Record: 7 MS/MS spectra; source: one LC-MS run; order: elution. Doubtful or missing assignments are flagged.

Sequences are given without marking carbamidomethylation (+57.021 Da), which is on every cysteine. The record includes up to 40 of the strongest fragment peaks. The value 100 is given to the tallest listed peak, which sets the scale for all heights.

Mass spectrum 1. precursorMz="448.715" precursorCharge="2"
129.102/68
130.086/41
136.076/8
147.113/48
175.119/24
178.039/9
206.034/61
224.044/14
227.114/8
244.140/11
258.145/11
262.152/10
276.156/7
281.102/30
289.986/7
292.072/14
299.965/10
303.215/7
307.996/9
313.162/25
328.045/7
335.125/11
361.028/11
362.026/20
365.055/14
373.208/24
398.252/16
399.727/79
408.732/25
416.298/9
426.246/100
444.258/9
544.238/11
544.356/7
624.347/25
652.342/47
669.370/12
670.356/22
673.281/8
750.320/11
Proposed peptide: SRS(ph)LPEK [very strong, 98%]
Modified residues: phosphorylation on S3
Formula: C34H62N11O15P
Calculated monoisotopic mass: 895.4164 Da
Backbone bonds with an ion: 4 of 6
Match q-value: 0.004
Precursor neutral mass: 895.415 Da
Peak labels:
129.102 y1-H2O
130.086 y1-NH3
147.113 y1
227.114 b2-NH3
244.140 b2
258.145 y2-H2O
262.152 b5-H3PO4++
276.156 y2
313.162 b3-H3PO4
373.208 y3
399.727 p-H3PO4++
426.246 b4-H3PO4
652.342 b6-H3PO4
750.320 b6

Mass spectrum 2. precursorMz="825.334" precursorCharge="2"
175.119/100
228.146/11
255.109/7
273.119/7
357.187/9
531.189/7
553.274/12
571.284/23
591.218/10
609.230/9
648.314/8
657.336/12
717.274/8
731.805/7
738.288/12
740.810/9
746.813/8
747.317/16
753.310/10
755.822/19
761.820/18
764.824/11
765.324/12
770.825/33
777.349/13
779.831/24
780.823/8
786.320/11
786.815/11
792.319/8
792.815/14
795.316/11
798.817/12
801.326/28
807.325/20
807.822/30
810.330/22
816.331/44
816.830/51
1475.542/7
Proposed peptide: RAEFSGECSNLADR + a calcium ion in place of two protons (+37.947 Da) (site open) [weak, 40%]
Precursor neutral mass: 1648.653 Da
Peak labels:
175.119 y1
228.146 b2
273.119 y2-NH3
357.187 b3
571.284 y5-NH3
648.314 b6
657.336 y6-H2O
738.288 b13++
816.331 p-H2O++
816.830 p-NH3++
1475.542 b13

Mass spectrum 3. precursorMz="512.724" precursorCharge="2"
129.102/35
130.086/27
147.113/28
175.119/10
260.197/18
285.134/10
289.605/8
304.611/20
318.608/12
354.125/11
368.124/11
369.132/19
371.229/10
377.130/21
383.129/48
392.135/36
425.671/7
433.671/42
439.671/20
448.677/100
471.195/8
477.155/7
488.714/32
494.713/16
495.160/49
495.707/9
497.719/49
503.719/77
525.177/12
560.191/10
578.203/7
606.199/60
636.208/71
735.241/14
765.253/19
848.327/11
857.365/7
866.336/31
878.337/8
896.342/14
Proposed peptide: HFSPEELK with a calcium ion in place of two protons (+37.947 Da); the site is not settled [strong, 90%]
Precursor neutral mass: 1023.433 Da
Peak labels:
129.102 y1-H2O
130.086 y1-NH3
147.113 y1
260.197 y2
285.134 b2
318.608 b5++
371.229 y3-H2O
383.129 b6++
439.671 b7++
503.719 p-H2O++
636.208 b5
765.253 b6
878.337 b7

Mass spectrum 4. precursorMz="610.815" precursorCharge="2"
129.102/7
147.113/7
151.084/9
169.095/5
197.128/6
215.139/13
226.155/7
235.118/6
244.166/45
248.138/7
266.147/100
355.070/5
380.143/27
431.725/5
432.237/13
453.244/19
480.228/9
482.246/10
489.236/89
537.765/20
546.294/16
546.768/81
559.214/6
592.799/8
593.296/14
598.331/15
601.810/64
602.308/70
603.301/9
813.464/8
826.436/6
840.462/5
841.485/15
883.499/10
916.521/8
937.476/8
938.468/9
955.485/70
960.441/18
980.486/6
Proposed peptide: EIDLVNRDPK and a sodium ion in place of a proton (+21.982 Da), position not fixed by the fragments [strong, 90%]
Precursor neutral mass: 1219.615 Da
Peak labels:
129.102 y1-H2O
147.113 y1
215.139 a2
226.155 y2-H2O
244.166 y2
380.143 b3
431.725 b7++
480.228 b8-H2O++
489.236 b8++
537.765 b9++
546.294 y9++
601.810 p-H2O++
602.308 p-NH3++
841.485 y7
960.441 b8-NH3

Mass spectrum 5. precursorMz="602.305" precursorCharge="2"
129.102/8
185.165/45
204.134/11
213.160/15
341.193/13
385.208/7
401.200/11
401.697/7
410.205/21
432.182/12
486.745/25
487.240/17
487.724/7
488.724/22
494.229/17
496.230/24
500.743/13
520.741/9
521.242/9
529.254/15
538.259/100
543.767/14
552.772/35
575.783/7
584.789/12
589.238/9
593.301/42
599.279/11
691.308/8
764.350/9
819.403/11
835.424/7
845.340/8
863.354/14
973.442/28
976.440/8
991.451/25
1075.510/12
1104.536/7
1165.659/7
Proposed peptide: VLGDVIEVHGK plus a calcium ion in place of two protons (+37.947 Da), site not determined [strong, 90%]
Precursor neutral mass: 1202.595 Da
Peak labels:
129.102 y1-H2O
185.165 a2
204.134 y2
213.160 b2
341.193 y3
385.208 b4
401.200 y7-H2O++
401.697 y7-NH3++
410.205 y7++
496.230 y9++
500.743 b9++
529.254 b10++
543.767 y10-H2O++
552.772 y10++
589.238 y5-H2O
593.301 p-H2O++
764.350 b7
819.403 y7
973.442 y9-H2O
991.451 y9
1104.536 y10

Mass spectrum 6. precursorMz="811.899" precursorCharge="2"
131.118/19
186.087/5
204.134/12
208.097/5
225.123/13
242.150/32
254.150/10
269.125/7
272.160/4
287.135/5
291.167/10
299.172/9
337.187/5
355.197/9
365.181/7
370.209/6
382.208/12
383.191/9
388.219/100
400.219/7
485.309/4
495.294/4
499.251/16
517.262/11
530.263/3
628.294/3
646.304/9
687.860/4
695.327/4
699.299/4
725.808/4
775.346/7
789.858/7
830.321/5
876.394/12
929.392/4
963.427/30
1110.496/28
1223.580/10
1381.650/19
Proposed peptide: not identified
Precursor neutral mass: 1621.783 Da

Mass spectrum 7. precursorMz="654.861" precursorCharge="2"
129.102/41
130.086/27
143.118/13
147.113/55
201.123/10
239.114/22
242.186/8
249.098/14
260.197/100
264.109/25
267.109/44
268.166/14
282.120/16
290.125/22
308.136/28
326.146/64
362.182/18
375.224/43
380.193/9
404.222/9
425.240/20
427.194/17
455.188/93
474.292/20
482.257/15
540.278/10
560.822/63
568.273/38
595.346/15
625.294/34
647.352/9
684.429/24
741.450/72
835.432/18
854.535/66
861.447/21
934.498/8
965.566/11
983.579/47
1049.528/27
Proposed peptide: STHELGPLVDLK [very strong, 99%]
Modified residues: none
Formula: C58H97N15O19
Calculated monoisotopic mass: 1307.7085 Da
Backbone bonds with an ion: 9 of 11
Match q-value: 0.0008
Precursor neutral mass: 1307.707 Da
Peak labels:
129.102 y1-H2O
130.086 y1-NH3
147.113 y1
239.114 internal-TH
242.186 y2-H2O
249.098 internal-HE-H2O
260.197 y2
267.109 internal-HE
268.166 internal-LGP
308.136 b3-H2O
326.146 b3
362.182 internal-HEL-H2O
375.224 y3
380.193 internal-HEL
425.240 internal-PLVD
427.194 a4
455.188 b4
474.292 y4
540.278 a5
560.822 y10++
568.273 b5
625.294 b6
684.429 y6
741.450 y7
835.432 b8
854.535 y8
934.498 b9
965.566 y9-H2O
983.579 y9
1049.528 b10

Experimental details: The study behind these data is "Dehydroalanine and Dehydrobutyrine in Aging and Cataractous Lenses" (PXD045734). The sample is from Homo sapiens. Sample conditions: material: lens fiber cells; extract: urea-insoluble fraction. Digestion: trypsin. Spectra from Q Exactive, fragmentation method HCD.